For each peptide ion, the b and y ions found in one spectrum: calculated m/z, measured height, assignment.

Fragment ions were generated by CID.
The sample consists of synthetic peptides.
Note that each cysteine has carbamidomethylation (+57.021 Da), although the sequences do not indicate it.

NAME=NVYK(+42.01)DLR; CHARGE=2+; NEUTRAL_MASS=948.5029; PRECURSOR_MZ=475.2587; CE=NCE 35
mass/charge	RelativeIntensity	annotation
175.119	2	y_1
214.119	21	b_2
288.203	18	y_2
368.703	14	y_5^2
377.182	8	b_3
403.230	7	y_3
418.237	4	y_6^2
547.287	3	b_4
573.336	14	y_4
662.314	13	b_5
736.399	100	y_5
775.398	2	b_6
//

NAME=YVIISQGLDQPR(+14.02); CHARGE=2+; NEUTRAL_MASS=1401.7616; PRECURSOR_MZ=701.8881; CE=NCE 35
mass/charge	RelativeIntensity	annotation
263.139	17	b_2
286.187	33	y_2
376.223	36	b_3
414.246	40	y_3
457.738	4	y_8^2
489.307	20	b_4
514.280	4	y_9^2
529.273	29	y_4
570.822	51	y_10^2
576.339	13	b_5
620.356	1	y_11^2
642.357	14	y_5
761.419	10	b_7
827.437	22	y_7
874.503	14	b_8
914.469	100	y_8
989.530	20	b_9
1027.553	42	y_9
1117.589	54	b_10
1140.637	14	y_10
1214.642	2	b_11
//

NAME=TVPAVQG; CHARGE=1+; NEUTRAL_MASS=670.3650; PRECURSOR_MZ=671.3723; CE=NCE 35
mass/charge	RelativeIntensity	annotation
303.166	2	y_3
369.213	2	b_4
468.282	17	b_5
471.256	100	y_5
596.340	11	b_6
//

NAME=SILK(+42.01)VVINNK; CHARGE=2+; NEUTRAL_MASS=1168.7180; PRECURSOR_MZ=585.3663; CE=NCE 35
mass/charge	RelativeIntensity	annotation
201.123	8	b_2
261.156	22	y_2
314.207	8	b_3
343.713	2	y_6^2
375.199	80	y_3
428.766	5	y_7^2
455.292	1	b_8^2
484.313	40	b_4
485.308	100	y_8^2
488.283	53	y_4
512.313	2	b_9^2
541.850	2	y_9^2
682.450	46	b_6
686.420	61	y_6
795.534	60	b_7
856.525	28	y_7
909.577	26	b_8
969.609	20	y_8
1023.620	8	b_9
//

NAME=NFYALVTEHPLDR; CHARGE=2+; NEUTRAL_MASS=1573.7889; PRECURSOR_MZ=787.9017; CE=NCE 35
mass/charge	RelativeIntensity	annotation
262.119	3	b_2
403.230	1	y_3
425.182	22	b_3
483.754	2	y_8^2
496.219	17	b_4
500.283	51	y_4
540.296	3	y_9^2
575.814	5	y_10^2
609.303	20	b_5
637.342	51	y_5
657.346	29	y_11^2
708.372	18	b_6
730.880	4	y_12^2
766.384	27	y_6
809.419	4	b_7
867.432	100	y_7
938.462	5	b_8
966.500	61	y_8
1075.521	33	b_9
1079.584	32	y_9
1150.621	26	y_10
1285.658	3	b_11
1313.685	10	y_11
1400.684	11	b_12
//

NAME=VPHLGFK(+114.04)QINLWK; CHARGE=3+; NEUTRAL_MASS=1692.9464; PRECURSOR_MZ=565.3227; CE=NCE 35
mass/charge	RelativeIntensity	annotation
197.128	7	b_2
333.192	47	y_2
334.187	20	b_3
401.235	7	y_6^2
446.276	20	y_3
447.271	93	b_4
504.293	13	b_5
511.283	47	b_8^2
522.303	53	y_7^2
595.838	13	y_8^2
624.348	33	y_9^2
624.846	33	b_10^2
651.361	27	b_6
673.403	100	y_5
681.388	87	b_11^2
749.420	67	y_11^2
774.428	60	b_12^2
797.946	53	y_12^2
801.462	73	y_6
//

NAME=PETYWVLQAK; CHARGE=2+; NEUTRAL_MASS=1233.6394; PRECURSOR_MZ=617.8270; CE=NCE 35
mass/charge	RelativeIntensity	annotation
218.150	5	y_2
227.103	25	b_2
328.150	24	b_3
346.208	10	y_3
372.724	1	y_6^2
454.255	2	y_7^2
459.293	35	y_4
491.214	12	b_4
504.779	5	y_8^2
558.361	36	y_5
569.301	1	y_9^2
677.293	11	b_5
744.440	68	y_6
776.361	20	b_6
889.445	11	b_7
907.504	37	y_7
1008.551	100	y_8
1017.504	7	b_8
1088.541	7	b_9
1137.594	13	y_9
//

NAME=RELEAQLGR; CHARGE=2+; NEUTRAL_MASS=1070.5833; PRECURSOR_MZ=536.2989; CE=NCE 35
mass/charge	RelativeIntensity	annotation
175.119	4	y_1
286.151	3	b_2
345.224	2	y_3
399.235	2	b_3
473.283	2	y_4
528.278	100	b_4
544.320	19	y_5
599.315	4	b_5
673.363	4	y_6
727.373	14	b_6
786.447	13	y_7
840.457	9	b_7
897.479	15	b_8
915.489	16	y_8
//

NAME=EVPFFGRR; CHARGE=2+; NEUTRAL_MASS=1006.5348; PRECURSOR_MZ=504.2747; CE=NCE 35
mass/charge	RelativeIntensity	annotation
175.119	5	y_1
229.118	1	b_2
268.159	3	y_4^2
341.693	3	y_5^2
388.242	2	y_3
390.219	100	y_6^2
439.753	75	y_7^2
473.239	2	b_4
535.310	4	y_4
682.378	3	y_5
779.431	10	y_6
833.430	9	b_7
878.500	1	y_7
//

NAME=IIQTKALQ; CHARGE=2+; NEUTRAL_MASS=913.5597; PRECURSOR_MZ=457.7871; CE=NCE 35
mass/charge	RelativeIntensity	annotation
147.076	5	y_1
227.175	36	b_2
230.150	1	y_4^2
260.160	3	y_2
331.198	3	y_3
344.703	24	y_6^2
355.234	15	b_3
384.753	2	b_7^2
401.245	9	y_7^2
560.340	25	y_5
584.377	3	b_5
655.414	3	b_6
688.399	100	y_6
768.498	16	b_7
801.483	2	y_7
//